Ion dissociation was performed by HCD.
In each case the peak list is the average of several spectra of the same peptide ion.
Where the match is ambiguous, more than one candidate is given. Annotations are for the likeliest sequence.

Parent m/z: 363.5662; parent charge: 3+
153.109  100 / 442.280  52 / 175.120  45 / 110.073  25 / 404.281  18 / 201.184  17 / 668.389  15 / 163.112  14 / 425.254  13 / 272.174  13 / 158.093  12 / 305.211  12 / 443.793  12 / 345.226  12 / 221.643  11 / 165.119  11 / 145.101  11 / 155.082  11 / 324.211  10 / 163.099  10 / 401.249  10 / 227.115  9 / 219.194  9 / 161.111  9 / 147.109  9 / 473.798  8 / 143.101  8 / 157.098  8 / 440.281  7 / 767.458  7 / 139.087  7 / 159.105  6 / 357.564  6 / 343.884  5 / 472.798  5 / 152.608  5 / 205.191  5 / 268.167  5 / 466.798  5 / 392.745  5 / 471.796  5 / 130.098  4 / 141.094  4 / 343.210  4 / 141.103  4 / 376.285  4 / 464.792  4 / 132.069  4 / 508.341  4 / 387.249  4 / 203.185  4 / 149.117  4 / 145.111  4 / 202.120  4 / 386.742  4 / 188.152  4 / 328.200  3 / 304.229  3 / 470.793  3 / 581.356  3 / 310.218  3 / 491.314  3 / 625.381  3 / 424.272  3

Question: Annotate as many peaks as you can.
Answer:
mz,ion
175.120,y1 +R
345.226,y3 +GL
442.280,y4 +P
221.643,y4++
343.210,y6++ +SR
404.281,b1 +(+304.21)-V
491.314,b2 +S
324.211,b3++ +R
401.249,b5++ +PG
158.093,y1-NH3
328.200,y3-NH3
424.272,y4-H2O
425.254,y4-NH3
581.356,y5-NH3
668.389,y6-NH3
376.285,a1
357.564,parent-H2O+++
268.167,int. PGL
305.211,intact tag

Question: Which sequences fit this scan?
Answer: (+304.21)-VSRPGLR 0.99